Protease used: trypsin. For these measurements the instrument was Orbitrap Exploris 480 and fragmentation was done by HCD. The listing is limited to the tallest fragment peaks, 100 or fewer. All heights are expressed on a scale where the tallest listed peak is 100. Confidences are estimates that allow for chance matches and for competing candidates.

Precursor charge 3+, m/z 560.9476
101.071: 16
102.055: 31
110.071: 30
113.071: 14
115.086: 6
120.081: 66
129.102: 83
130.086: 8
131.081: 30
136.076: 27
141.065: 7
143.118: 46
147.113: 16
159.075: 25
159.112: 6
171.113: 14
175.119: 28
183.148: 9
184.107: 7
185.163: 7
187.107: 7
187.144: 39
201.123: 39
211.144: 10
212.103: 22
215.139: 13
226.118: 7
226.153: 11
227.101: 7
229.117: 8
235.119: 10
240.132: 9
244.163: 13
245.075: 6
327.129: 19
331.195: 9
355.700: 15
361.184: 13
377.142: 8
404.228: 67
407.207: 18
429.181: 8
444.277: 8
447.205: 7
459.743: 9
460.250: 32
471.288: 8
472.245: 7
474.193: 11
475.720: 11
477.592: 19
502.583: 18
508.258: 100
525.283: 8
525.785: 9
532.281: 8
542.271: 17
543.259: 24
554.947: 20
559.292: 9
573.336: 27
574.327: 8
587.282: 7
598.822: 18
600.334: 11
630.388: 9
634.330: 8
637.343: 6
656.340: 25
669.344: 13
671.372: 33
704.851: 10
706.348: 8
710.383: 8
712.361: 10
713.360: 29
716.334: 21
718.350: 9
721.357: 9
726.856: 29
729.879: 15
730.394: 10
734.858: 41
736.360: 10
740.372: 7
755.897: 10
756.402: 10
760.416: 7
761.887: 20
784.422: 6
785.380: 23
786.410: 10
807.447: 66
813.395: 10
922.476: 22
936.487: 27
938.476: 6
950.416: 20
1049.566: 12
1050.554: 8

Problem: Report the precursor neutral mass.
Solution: 1679.821 Da [(m/z − 1.00728) × 3].

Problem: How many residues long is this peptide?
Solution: Residues: 15.

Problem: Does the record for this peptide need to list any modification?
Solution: No reportable modification.

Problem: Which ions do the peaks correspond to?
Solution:
102.055: imm E
110.071: imm H
120.081: imm F
131.081: a(2)
141.065: b(2)-H2O
159.075: b(2)
175.119: y(1)
327.129: internal PND
355.700: y(6)++
361.184: y(3)
377.142: internal NDF
404.228: y(7)++
459.743: y(8)-H2O++
460.250: y(4)
508.258: y(13)+++
525.283: y(9)++
525.785: y(9)++ M+1
554.947: precursor-H2O+++
573.336: y(5)
587.282: internal PNDFL
598.822: y(10)++
656.340: y(11)++
704.851: y(12)-NH3++
710.383: y(6)
713.360: y(12)++
761.887: y(13)++
807.447: y(7)
936.487: y(8)
1049.566: y(9)

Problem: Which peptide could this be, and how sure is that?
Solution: GTPNDFLEPHIVGER
Est. probability: 99%